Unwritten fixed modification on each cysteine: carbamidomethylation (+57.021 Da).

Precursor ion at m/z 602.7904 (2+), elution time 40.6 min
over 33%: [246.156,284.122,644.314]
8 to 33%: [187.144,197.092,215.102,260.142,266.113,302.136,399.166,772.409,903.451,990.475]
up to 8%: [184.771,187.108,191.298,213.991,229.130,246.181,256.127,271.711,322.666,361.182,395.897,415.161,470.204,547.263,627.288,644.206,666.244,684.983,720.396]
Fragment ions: 246.16 y2+, 361.18 y3+, 547.26 y4+, 644.31 y5+, 772.41 y6+, 903.45 y7+, 990.48 y8+, 215.10 b2+, 302.14 b3+, 229.13 y2-NH3+, 627.29 y5-NH3+, 197.09 b2-H2O+, 284.12 b3-H2O+, 415.16 b4-H2O+, 187.11 a2+, 260.14 MK internal, 399.17 PWD internal, 470.20 PWDA internal
Best match: (+42.01)-ATSMKPWDAR
ID confidence: 99%
Lower-ranked matches: n/a
Explained intensity: 87%
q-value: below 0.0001
Neutral mass: 1203.566 Da
Order not fixed by the main ion series: A1-T2, A9-R10

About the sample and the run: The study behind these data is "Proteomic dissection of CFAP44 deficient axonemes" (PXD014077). The sample derives from Leishmania mexicana MHOM/GT/2001/U1103. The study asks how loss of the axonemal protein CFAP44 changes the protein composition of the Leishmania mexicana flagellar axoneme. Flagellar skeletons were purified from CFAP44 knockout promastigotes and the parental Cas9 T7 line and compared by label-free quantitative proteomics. Recorded for this sample: strain: MHOM/GT/2001/U1103 Cas9 T7; material: flagellar skeletons (axonemes) of promastigotes; genotype: parental (Cas9 T7); extract: detergent- and salt-insoluble flagellar skeleton fraction. The enzyme used for digestion was trypsin. MS2 spectra: HCD, acquired on Q Exactive.